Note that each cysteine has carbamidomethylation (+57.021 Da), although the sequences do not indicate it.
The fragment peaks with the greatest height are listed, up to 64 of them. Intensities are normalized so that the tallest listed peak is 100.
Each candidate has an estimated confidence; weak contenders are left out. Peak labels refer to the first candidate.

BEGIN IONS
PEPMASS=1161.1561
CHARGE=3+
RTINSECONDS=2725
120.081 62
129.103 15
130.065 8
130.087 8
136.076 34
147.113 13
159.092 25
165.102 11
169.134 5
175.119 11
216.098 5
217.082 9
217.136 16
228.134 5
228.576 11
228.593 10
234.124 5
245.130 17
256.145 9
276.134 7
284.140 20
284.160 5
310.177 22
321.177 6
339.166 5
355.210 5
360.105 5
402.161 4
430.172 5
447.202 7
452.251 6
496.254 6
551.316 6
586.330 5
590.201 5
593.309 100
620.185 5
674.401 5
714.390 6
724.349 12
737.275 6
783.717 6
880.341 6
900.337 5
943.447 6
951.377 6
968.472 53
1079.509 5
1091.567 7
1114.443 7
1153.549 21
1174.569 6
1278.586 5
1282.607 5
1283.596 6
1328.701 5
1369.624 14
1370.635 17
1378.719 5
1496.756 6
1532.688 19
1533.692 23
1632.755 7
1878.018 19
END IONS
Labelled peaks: y1 +K (147.11); y2 +Y (310.18); y3 +W (496.25); y4 +P (593.31); y5 +M (724.35); y7 +PF (968.47); y9 +GQ (1153.55); y11 +SE (1369.62); y12 +Y (1532.69); b2 +IM (245.13); b7 (880.34); b8 +A (951.38); b9 +Y (1114.44); y1-H2O (129.10); y1-NH3 (130.09); y8-NH3 (1079.51); a2 (217.14); internal SE (217.08); internal PW-CO (256.15); internal PW (284.14); internal DDE (360.11); internal SEGQ (402.16); internal WEN (430.17); internal PWY (447.20); internal CWEN (590.20); imm(F) (120.08); imm(Y) (136.08); imm(W) (159.09); y11 isotope (1370.64); y12 isotope (1533.69)
Suggested sequence: IMDDEEFAYCWENFVYSEGQPFMPWYK (99%)
Modifications: only the fixed ones; Chemical formula: C163H213N33O47S3; Share of listed intensity explained: 72%; Bonds covered: 13 of 26; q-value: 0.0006; Protein: DNA dC->dU-editing enzyme APOBEC-3F (APOBEC3F, Q8IUX4); Neutral mass: 3480.446 Da

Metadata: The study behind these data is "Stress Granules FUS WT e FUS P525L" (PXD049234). Sample origin: Homo sapiens. Conditions of this sample: material: stress granule immunoprecipitate; genotype: FUS P525L; treatment: anti-GFP pull-down (GFP-G3BP1); stress: sodium arsenite 0.5 mM. The protein sample was treated with trypsin for digestion. Instrument = Orbitrap Exploris 480; fragmentation = HCD.